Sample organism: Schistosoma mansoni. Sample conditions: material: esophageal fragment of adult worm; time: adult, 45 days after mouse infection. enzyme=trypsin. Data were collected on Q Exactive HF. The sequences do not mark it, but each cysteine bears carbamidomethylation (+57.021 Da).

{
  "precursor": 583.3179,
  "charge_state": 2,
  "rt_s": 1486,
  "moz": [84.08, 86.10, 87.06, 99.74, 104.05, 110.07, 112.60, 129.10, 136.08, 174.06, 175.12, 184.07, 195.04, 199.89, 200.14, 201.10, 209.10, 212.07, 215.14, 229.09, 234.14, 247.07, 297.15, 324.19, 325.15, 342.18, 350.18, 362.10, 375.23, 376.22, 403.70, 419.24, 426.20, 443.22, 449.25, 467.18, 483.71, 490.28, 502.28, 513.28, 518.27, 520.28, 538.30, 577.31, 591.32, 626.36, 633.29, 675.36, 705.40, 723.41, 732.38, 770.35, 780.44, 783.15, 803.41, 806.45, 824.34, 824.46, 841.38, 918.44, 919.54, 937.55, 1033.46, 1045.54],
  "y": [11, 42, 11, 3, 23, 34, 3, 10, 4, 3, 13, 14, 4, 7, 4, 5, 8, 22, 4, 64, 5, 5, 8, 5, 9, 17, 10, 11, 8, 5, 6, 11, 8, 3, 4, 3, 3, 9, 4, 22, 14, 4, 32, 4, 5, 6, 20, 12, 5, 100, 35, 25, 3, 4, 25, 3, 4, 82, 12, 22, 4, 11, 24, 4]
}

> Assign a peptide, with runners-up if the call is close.
NNITPLHAASK - 0.99

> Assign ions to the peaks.
234.14 (y(2)), 376.22 (y(4)), 513.28 (y(5)), 626.36 (y(6)), 723.41 (y(7)), 824.46 (y(8)), 937.55 (y(9)), 229.09 (b(2)), 342.18 (b(3)), 443.22 (b(4)), 129.10 (y(1)-H2O), 705.40 (y(7)-H2O), 806.45 (y(8)-H2O), 919.54 (y(9)-H2O), 212.07 (b(2)-NH3), 325.15 (b(3)-NH3), 426.20 (b(4)-NH3), 87.06 (a(1)), 201.10 (a(2)), 209.10 (int HA), 215.14 (int IT), 419.24 (int PLHA), 449.25 (int TPLH), 490.28 (int PLHAA), 84.08 (imm(K-NH3)), 86.10 (imm(L/I)), 110.07 (imm(H))
Looks chimeric with: MDDAGHYTVR (2+, m/z 582.76): 175.12 (y(1)), 247.07 (b(2)), 362.10 (b(3)), 375.23 (y(3)), 538.30 (y(4)), 675.36 (y(5)), 732.38 (y(6)), 803.41 (y(7)), 918.44 (y(8)), 1033.46 (y(9))